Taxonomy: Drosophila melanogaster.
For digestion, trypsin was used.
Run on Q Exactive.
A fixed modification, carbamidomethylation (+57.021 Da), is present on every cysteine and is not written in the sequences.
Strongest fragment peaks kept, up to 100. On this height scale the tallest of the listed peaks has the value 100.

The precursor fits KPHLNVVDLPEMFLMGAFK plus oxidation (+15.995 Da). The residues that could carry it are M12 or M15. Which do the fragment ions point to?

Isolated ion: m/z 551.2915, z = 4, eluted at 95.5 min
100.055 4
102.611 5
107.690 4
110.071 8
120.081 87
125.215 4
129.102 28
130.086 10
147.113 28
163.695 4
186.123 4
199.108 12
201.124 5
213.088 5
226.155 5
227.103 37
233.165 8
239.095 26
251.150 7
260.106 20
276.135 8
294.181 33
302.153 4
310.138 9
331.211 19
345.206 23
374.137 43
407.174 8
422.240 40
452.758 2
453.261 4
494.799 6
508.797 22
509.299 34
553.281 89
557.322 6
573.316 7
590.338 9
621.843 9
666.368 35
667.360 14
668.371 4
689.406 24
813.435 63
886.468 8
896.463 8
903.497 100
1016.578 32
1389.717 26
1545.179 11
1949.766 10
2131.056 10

The modification must be on M12, not on M15, to fit y_5 at 553.281, y_6 at 666.368 and y_7 at 813.435. Answer: M12 (KPHLNVVDLPEM[Oxidation]FLMGAFK).

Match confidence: confident
Explained peaks: 110.071 immonium H; 120.081 immonium F; 129.102 y_1-H2O; 130.086 y_1-NH3; 147.113 y_1; 199.108 int. PE-CO; 226.155 b_2; 227.103 int. PE; 251.150 int. HL; 260.106 int. MGA; 276.135 int. GAF; 294.181 y_2; 302.153 int. LMG; 345.206 b_6++; 374.137 int. PEM[Oxidation]; 407.174 int. MGAF; 422.240 y_4; 508.797 b_9++; 553.281 y_5; 557.322 b_10++; 573.316 b_5-NH3; 590.338 b_5; 621.843 b_11++; 666.368 y_6; 689.406 b_6; 813.435 y_7; 886.468 b_8-NH3; 896.463 y_8-CH4SO; 903.497 b_8; 1016.578 b_9; 1389.717 b_12